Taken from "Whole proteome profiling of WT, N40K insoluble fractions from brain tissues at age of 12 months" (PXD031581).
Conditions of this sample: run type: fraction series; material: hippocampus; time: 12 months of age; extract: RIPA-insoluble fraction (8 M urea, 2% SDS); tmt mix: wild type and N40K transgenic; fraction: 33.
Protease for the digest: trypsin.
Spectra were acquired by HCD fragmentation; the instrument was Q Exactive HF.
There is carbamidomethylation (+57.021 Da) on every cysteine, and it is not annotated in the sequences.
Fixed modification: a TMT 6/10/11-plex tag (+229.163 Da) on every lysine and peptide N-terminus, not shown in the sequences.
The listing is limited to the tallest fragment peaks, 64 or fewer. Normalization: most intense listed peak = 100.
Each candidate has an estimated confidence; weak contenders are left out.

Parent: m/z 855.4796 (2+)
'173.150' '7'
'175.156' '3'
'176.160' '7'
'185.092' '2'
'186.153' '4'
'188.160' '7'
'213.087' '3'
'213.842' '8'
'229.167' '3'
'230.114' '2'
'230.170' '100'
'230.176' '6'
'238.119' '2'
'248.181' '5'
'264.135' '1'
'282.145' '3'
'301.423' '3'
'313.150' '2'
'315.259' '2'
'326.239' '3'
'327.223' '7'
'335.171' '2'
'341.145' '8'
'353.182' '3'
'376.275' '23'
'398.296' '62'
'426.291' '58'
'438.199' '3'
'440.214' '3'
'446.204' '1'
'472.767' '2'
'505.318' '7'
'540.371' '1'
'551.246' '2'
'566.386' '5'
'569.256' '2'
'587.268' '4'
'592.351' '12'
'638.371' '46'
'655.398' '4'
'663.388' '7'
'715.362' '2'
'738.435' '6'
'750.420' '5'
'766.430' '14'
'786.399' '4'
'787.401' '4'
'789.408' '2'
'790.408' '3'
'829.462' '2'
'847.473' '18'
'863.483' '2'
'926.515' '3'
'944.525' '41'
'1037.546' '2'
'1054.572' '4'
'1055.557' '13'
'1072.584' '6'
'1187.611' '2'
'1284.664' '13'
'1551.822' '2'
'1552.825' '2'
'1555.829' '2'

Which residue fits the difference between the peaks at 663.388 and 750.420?
The peaks are 87.032 apart, matching serine (S) with residue mass 87.032.

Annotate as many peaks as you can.
ion	m/z
y_1 +K	376.275
y_2 +E	505.318
y_3 +S	592.351
y_4 +A	663.388
y_5 +S	750.420
y_6 +P	847.473
y_7 +P	944.525
y_7(2+)	472.767
y_8 +Q	1072.584
y_9 +D	1187.611
y_10 +P	1284.664
b_1 +P	327.223
b_2 +V	426.291
b_4 +PD	638.371
b_5 +Q	766.430
b_6 +P	863.483
y_6-H2O	829.462
y_7-H2O	926.515
y_8-H2O	1054.572
y_8-NH3	1055.557
a_2	398.296
a_5	738.435
internal PS	185.092
internal PD	213.087
internal PPS-H2O	264.135
internal PPS	282.145
internal PDQ	341.145
internal PPSA	353.182
internal PDQP	438.199
internal VPDQ	440.214
internal PPSASE	569.256
cleaved tag	230.170

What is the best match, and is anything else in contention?
1. PVPDQPPSASEK, probability 0.99

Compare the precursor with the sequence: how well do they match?
Using the theoretical m/z of 855.4773, one obtains an error of +2.6 ppm.

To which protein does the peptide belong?
Catenin delta-2 (Ctnnd2, O35927), residues 16 to 27.

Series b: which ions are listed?
b1, b2, b4, b5 and b6.

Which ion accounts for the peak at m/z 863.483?
The ion observed at m/z 863.483 is b_6. It represents the first 6 residues (PVPDQP), charge 1+.